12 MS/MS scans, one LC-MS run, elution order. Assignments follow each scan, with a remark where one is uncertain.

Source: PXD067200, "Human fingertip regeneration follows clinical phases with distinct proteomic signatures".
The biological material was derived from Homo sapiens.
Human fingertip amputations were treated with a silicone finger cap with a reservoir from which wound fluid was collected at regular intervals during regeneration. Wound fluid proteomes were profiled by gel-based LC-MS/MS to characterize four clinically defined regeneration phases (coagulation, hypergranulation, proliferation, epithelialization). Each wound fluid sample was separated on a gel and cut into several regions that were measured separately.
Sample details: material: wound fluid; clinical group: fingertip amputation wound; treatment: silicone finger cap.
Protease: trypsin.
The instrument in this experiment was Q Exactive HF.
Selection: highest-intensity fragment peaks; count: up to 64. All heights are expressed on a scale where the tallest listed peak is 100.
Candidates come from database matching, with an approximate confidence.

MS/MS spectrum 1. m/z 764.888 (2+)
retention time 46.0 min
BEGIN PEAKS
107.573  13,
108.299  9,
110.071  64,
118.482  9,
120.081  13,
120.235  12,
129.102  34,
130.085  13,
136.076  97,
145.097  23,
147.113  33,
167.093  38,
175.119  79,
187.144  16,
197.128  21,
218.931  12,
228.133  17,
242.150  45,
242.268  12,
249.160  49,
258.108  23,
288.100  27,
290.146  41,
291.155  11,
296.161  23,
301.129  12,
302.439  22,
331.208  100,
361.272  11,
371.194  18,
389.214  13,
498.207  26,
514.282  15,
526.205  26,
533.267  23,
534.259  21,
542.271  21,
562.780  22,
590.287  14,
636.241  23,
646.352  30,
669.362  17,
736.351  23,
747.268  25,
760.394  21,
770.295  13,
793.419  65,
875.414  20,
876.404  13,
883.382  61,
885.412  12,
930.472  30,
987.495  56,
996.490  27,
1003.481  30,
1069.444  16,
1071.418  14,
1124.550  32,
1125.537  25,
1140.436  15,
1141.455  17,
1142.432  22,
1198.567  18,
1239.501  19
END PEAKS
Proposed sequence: AAVYHH(+57.02)FISDGVR (confidence 0.70)
Ion assignments: 331.208 y3, 136.076 imm. Y, 175.119 y1, 793.419 y7, 110.071 imm. H, 987.495 y8, 242.150 b3, 1124.550 y9, 646.352 y6, 736.351 b6, 533.267 y5, 562.780 y9²⁺, 542.271 b5, 1198.567 b10, 120.081 imm. F, 301.129 YH internal

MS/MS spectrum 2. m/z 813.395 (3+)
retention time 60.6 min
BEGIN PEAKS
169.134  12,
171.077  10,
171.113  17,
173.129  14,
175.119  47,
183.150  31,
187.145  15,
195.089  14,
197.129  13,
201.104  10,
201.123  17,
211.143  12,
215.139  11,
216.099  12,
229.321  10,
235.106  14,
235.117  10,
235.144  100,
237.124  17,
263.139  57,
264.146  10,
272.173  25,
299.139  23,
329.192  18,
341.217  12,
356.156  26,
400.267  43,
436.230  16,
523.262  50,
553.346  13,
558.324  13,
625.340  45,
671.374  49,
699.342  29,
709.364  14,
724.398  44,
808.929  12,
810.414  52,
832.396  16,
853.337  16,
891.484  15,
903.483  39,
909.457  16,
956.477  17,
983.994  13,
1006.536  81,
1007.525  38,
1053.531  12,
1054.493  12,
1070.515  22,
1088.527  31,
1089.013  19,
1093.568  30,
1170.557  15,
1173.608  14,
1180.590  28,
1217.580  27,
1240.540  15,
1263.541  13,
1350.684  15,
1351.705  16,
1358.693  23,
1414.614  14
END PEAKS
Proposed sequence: VYAC(+57.02)EVTHQGLSSPVTK(+58.01)SFNR (confidence 0.75)
Ion assignments: 235.144 a2, 1006.536 y8, 263.139 b2, 810.414 y6, 523.262 y4, 175.119 y1, 1088.527 y19²⁺, 1093.568 y9, 1180.590 y10, 436.230 y3, 709.364 y5

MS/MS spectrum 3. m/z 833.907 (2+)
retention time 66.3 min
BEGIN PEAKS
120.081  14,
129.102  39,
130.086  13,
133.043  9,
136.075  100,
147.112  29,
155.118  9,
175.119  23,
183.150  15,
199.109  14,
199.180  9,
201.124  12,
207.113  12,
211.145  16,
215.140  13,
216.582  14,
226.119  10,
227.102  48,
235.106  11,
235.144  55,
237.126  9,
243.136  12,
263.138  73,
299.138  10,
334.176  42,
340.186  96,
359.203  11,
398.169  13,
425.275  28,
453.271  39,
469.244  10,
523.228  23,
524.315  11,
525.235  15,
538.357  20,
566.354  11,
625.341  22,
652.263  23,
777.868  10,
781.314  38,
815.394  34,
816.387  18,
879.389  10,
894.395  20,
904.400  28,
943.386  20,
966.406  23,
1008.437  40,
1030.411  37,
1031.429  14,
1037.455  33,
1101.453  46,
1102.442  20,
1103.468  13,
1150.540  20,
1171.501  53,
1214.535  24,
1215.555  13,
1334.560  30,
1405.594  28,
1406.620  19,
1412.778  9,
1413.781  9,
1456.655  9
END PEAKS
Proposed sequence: IPELLASGM(+15.99)VDNM(+31.99)TK (confidence 0.85)
Ion assignments: 340.186 b3, 1101.453 y10, 129.102 y1-H2O, 453.271 b4, 1030.411 y9, 1037.455 y10-CH4SO, 147.112 y1, 425.275 a4, 1214.535 y11, 943.386 y8, 538.357 a5, 1150.540 y11-CH4SO, 211.145 b2, 183.150 a2, 525.235 y4, 130.086 y1-NH3, 566.354 b5, 879.389 y8-CH4SO, 1456.655 y13

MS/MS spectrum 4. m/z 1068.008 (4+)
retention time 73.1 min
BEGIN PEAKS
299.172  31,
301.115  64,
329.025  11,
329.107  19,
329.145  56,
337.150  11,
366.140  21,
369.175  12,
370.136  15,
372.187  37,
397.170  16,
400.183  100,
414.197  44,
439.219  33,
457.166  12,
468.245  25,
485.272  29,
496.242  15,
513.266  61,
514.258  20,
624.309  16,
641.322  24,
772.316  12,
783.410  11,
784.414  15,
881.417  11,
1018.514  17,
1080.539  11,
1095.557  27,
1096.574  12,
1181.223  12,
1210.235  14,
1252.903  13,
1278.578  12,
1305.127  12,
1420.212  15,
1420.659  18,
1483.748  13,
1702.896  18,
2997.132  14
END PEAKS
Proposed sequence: unassigned

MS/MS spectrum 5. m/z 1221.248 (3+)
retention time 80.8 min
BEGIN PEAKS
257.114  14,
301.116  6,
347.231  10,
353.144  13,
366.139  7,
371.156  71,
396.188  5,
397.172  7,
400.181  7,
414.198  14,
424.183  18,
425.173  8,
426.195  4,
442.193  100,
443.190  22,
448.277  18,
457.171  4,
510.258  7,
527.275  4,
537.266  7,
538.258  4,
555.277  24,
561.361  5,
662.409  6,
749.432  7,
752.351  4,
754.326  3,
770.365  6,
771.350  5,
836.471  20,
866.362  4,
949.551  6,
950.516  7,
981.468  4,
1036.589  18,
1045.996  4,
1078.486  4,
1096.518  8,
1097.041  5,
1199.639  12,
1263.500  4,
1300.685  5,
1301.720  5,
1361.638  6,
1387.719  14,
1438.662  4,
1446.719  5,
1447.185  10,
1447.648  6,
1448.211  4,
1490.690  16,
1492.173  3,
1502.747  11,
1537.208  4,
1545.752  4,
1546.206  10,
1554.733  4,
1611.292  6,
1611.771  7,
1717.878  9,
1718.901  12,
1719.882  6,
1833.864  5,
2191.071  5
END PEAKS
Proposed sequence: (+42.01)-VDNALQSGNSQESVTEQDSKDSTYSLSSTLTLSK (confidence 0.85)
Ion assignments: 442.193 b4, 371.156 b3, 555.277 b5, 836.471 y8, 1036.589 y10, 424.183 b4-H2O, 448.277 y4, 257.114 b2, 1387.719 y13, 414.198 a4, 353.144 b3-H2O, 1199.639 y11, 1502.747 y14, 347.231 y3, 1717.878 y16, 425.173 b4-NH3, 537.266 b5-H2O, 749.432 y7, 301.116 DNA internal, 949.551 y9, 770.365 b7, 662.409 y6, 1300.685 y12, 2191.071 y20, 561.361 y5, 1554.733 b15-H2O, 538.258 b5-NH3, 752.351 b7-H2O, 1492.173 b28-NH3²⁺

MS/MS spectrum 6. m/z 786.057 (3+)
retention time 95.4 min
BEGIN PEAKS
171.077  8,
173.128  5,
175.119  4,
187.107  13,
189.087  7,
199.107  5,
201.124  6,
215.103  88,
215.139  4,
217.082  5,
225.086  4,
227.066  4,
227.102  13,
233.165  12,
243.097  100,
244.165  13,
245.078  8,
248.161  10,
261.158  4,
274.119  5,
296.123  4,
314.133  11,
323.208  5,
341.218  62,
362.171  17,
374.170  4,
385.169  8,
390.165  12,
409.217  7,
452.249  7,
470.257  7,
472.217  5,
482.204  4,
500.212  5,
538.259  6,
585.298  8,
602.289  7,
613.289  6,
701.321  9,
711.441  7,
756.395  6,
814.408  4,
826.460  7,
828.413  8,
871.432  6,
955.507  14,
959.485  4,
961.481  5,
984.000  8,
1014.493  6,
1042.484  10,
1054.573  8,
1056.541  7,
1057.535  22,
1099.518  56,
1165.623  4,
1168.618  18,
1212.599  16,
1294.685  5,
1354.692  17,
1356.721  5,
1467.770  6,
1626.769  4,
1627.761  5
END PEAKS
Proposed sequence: (+26.02)-SEFPESWLWNVEDLKEPPK (confidence 0.85)
Ion assignments: 243.097 b2, 215.103 a2, 341.218 y3, 1057.535 y17²⁺, 1168.618 y10, 362.171 a3, 1354.692 y11, 955.507 y8, 244.165 y2, 227.102 PE internal, 390.165 b3, 314.133 PES internal, 1054.573 y9, 245.078 ED internal, 984.000 y16²⁺, 711.441 y6, 189.087 ES-CO internal, 470.257 y4, 826.460 y7, 452.249 y4-H2O, 1467.770 y12, 199.107 PE-CO internal, 274.119 SW internal, 500.212 PESW internal, 323.208 y3-H2O, 217.082 ES internal, 374.170 EFP internal, 225.086 b2-H2O, 227.066 ED-H2O internal, 296.123 PES-H2O internal

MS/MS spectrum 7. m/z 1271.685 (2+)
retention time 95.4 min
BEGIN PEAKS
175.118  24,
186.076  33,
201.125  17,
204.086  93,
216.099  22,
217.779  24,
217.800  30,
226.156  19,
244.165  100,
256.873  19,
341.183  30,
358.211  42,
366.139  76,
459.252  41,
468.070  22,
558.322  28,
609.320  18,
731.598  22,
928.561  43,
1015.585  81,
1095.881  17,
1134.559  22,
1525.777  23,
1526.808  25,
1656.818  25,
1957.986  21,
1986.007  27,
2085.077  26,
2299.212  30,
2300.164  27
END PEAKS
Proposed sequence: none found

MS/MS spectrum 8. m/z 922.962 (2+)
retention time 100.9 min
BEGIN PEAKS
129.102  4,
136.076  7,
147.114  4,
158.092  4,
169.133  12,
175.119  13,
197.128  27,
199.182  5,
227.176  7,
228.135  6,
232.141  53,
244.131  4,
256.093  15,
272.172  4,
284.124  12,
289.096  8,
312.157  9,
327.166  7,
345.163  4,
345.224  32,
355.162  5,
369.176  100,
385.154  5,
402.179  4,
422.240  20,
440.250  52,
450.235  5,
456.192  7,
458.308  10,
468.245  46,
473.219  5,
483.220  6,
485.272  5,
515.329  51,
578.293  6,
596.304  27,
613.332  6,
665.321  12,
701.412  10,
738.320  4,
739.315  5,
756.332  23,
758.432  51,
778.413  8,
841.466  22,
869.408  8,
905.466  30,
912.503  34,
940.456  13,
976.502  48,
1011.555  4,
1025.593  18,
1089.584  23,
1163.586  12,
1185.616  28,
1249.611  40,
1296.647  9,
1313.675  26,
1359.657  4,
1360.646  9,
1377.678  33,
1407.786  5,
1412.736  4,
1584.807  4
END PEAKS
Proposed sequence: (+43.01)-LGNGVQC(+57.02)LAMGWGLLGR (confidence 0.30)
Ion assignments: 232.141 y2, 758.432 y7, 515.329 y5, 345.224 y3, 175.119 y1, 701.412 y6, 458.308 y4, 473.219 QC(+57.02)LA internal, 402.179 QC(+57.02)L internal, 129.102 a1, 158.092 y1-NH3

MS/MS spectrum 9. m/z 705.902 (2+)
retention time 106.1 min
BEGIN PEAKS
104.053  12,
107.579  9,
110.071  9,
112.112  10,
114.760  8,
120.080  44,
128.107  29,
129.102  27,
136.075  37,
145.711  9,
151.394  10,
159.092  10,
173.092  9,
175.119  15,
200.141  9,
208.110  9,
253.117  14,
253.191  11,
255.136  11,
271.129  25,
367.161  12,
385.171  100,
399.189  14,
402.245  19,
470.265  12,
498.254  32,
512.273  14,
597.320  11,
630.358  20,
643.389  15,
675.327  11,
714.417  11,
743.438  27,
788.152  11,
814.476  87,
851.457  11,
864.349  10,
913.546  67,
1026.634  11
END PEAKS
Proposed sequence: (+42.01)-LDNLVAILDINR (confidence 0.85)
Ion assignments: 385.171 b3, 814.476 y7, 913.546 y8, 498.254 b4, 128.107 a1, 743.438 y6, 271.129 b2, 630.358 y5, 402.245 y3, 175.119 y1, 253.117 b2-H2O, 367.161 b3-H2O, 1026.634 y9, 597.320 b5

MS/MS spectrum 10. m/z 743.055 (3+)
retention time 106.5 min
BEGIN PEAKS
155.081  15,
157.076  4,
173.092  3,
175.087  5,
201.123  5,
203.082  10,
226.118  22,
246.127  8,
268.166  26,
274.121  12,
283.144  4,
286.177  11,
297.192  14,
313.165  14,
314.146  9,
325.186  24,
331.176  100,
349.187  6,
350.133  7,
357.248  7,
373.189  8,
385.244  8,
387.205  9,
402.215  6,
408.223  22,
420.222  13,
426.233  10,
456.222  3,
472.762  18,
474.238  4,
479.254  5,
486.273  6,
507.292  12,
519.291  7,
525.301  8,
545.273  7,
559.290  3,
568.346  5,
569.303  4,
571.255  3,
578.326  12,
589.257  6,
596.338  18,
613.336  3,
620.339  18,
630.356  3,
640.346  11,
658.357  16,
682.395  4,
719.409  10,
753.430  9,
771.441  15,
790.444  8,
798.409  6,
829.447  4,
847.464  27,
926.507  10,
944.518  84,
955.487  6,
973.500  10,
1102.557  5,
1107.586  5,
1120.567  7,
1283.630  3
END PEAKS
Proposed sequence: ATLVC(+57.02)LISDFYPGAVTVAW(+15.99)K (confidence 0.75)
Ion assignments: 331.176 y2-H2O, 944.518 y9, 847.464 y8, 268.166 b3-H2O, 325.186 PGAV internal, 226.118 PGA internal, 620.339 y5, 472.762 y9²⁺, 658.357 b6, 771.441 b7, 155.081 b2-H2O, 420.222 y3, 274.121 C(+57.02)L internal, 640.346 b6-H2O, 286.177 b3, 973.500 b9, 719.409 y6, 926.507 y9-H2O, 426.233 PGAVT internal, 753.430 b7-H2O, 387.205 C(+57.02)LI internal, 525.301 PGAVTV internal, 246.127 C(+57.02)L-CO internal, 373.189 LVC(+57.02) internal, 790.444 y7, 385.244 b4, 1120.567 b10, 545.273 b5, 519.291 y4, 350.133 SDF internal, 357.248 a4, 955.487 b9-H2O, 402.215 y3-H2O, 349.187 y2, 486.273 LVC(+57.02)L internal, 201.123 IS internal, 1102.557 b10-H2O, 1107.586 y10, 474.238 TLVC(+57.02) internal, 829.447 y8-H2O, 173.092 b2, 1283.630 b11

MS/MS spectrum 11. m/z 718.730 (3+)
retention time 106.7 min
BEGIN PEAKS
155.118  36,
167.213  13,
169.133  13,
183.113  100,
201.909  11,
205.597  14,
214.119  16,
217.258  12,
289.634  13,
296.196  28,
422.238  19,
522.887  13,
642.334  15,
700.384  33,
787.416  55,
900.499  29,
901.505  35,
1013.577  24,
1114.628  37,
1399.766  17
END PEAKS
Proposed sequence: (+26.02)-VGLSGMAIADVTLLSGFHALR (confidence 0.40)
Ion assignments: 183.113 b2, 787.416 y7, 1114.628 y10, 155.118 a2, 700.384 y6, 900.499 y8, 296.196 b3, 1013.577 y9, 422.238 b5-H2O, 1399.766 y13, 642.334 b7

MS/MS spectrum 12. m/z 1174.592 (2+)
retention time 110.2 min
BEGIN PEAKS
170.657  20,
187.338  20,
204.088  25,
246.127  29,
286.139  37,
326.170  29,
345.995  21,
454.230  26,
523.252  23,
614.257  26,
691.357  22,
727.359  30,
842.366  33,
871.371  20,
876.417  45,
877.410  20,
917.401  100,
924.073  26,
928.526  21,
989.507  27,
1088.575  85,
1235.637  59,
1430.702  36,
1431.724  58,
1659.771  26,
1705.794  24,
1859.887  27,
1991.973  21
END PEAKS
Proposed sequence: (+27.99)-SLGLPENHIVFPVPIDQC(+57.02)IDG (confidence 0.30); alternatively S(+27.99)LGLPENHIVFPVPIDQC(+57.02)IDG (confidence 0.05)
Ion assignments (best match): 917.401 y8, 1088.575 b10, 1235.637 b11, 876.417 b8, 286.139 b3, 326.170 PID internal, 989.507 b9, 614.257 PIDQC(+57.02) internal, 454.230 LPEN internal